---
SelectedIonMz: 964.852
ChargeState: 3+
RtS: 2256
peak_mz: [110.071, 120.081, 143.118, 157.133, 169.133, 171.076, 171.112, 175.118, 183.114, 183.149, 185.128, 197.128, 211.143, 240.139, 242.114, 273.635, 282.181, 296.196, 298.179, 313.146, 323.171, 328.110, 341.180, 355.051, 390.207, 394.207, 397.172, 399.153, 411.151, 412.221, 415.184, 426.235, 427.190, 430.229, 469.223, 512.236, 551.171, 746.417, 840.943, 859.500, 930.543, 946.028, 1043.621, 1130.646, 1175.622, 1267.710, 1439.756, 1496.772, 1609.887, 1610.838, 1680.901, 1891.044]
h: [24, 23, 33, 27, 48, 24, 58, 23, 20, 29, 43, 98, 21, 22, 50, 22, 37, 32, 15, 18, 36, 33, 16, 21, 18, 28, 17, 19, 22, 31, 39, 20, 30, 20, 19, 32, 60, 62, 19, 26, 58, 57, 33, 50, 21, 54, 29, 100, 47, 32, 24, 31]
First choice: AVSTALAEGTTPLALGGDHSIAIGSLVGSAR (99%)
Elemental formula: C124H210N36O43
Bonds covered: 16 of 30
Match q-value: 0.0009
Source protein: Arginase (rocF, A0A558GEV3)
Protein positions: 84-114
Precursor neutral mass: 2891.534 Da
Cleavage: one end was not made by the enzyme
Residues whose order the peaks leave open: A1-V2, S3-A5, A7-T11, P12-L13, G17-D18, G24-V27, G28-A30
Fragment ions: Imm-H 110.071; a(2) 143.118; internal AL-28 157.133; b(2) 171.112; y(1) 175.118; internal PL-28 183.149; internal AL 185.128; internal PL 211.143; b(3)-18 240.139; internal PLA 282.181; b(4)-18 341.180; y(4) 390.207; b(5)-18 412.221; b(5) 430.229; y(8) 746.417; y(18)^2 840.943; y(9) 859.500; y(10) 930.543; y(20)^2 946.028; y(11) 1043.621; y(12) 1130.646; y(25)^2 1175.622; y(13) 1267.710; y(15) 1439.756; y(16) 1496.772; y(17) 1609.887; y(18) 1680.901; y(20) 1891.044

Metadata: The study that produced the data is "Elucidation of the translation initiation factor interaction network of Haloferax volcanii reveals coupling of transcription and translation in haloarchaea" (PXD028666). Sample source (organism): Haloferax volcanii. Experimental condition: material: cytoplasmic extract, nickel affinity eluate; extract: His6-tag co-affinity isolation, tryptic digest. enzyme=trypsin. Mass spectrometer LTQ Orbitrap Velos, fragmentation HCD.